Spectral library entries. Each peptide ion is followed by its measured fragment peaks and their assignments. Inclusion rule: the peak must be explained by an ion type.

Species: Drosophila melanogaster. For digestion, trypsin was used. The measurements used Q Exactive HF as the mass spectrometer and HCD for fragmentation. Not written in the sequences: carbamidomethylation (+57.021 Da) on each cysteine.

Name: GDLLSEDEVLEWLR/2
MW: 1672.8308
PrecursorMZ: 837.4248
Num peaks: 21
175.1188 15 y1+
199.1803 10 int LL-CO
201.1240 6 int LS
227.1756 3 int LL
258.1447 9 a3+
286.1396 50 b3+
288.2037 9 y2+
371.2309 6 a4+
399.2239 6 b4+
457.2542 2 y3-NH3+
474.2844 22 y3+
486.2545 2 b5+
603.3252 21 y4+
716.4100 26 y5+
815.4740 18 y6+
944.5237 22 y7+
1059.5476 35 y8+
1188.5911 33 y9+
1257.6017 5 y10-H2O+
1275.6232 100 y10+
1388.7131 12 y11+
How sure: 0.99

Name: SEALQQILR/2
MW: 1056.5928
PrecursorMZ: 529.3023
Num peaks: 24
84.0449 8 imm(E-H2O)
86.0971 41 imm(L/I)
101.0713 7 imm(Q)
102.0556 5 imm(E)
157.1341 16 int AL-CO
173.0921 5 int EA-CO
175.1190 29 y1+
185.1276 8 int AL
189.0871 69 a2+
201.0871 7 int EA
217.0821 100 b2+
242.1497 8 int LQ
257.1239 6 int QQ
270.1084 6 b3-H2O+
271.1768 6 y2-NH3+
288.1190 63 b3+
288.2022 17 y2+
401.2876 15 y3+
512.3214 5 y4-NH3+
640.3767 16 y5-NH3+
657.4055 72 y5+
770.4895 46 y6+
824.4940 5 y7-NH3+
841.5255 73 y7+
How sure: 0.99

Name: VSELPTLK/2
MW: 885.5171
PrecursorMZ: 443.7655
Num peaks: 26
70.0660 5 imm(P)
72.0815 100 imm(V)
84.0452 4 imm(E-H2O)
84.0815 5 imm(K-NH3)
86.0971 22 imm(L/I)
102.0555 5 imm(E)
129.1027 7 y1-H2O+
130.0867 3 y1-NH3+
147.1124 8 y1+
159.1130 16 a2+
181.0974 2 int PT-H2O
187.1081 8 b2+
197.1291 4 int TL-H2O
199.1082 2 int PT
215.1401 2 int TL
217.0825 4 int SE
260.1973 4 y2+
294.1819 4 int LPT-H2O
298.1407 3 b3-H2O+
312.1917 2 int LPT
440.2851 4 y4-H2O+
458.2976 26 y4+
571.3820 6 y5+
682.4113 2 y6-H2O+
700.4256 4 y6+
787.4548 6 y7+
How sure: 0.99